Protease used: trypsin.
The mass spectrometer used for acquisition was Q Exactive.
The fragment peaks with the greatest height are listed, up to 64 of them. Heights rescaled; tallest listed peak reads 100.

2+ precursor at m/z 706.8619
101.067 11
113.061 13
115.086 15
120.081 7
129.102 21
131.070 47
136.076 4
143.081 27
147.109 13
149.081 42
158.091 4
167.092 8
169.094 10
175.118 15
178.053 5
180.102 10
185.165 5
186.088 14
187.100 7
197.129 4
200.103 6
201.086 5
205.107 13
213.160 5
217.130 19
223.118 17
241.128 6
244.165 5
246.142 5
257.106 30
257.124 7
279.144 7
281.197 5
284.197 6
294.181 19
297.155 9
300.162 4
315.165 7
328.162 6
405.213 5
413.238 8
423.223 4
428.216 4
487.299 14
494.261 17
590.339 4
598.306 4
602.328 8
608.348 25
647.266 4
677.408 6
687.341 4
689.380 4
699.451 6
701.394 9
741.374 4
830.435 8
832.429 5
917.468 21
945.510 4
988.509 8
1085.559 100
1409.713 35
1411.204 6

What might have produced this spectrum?
AAGQPASEVDLQAR
Estimated confidence: 0.99
Next best: none

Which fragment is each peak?
* 1085.559 = y(10)
* 143.081 = b(2)
* 917.468 = y(8)
* 175.118 = y(1)
* 115.086 = a(2)
* 487.299 = y(4)
* 297.155 = internal-QPA
* 701.394 = y(6)
* 988.509 = y(9)
* 602.328 = y(5)
* 830.435 = y(7)
* 257.124 = internal-AGQ
* 328.162 = b(4)
* 200.103 = b(3)
* 158.091 = y(1)-NH3
* 428.216 = internal-DLQA
* 598.306 = y(11)-H2O^2

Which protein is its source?
Transducin/WD40 repeat-like superfamily protein (LOC112279927, A0A2K1KVJ1, Physcomitrium patens), residues 1133 to 1146.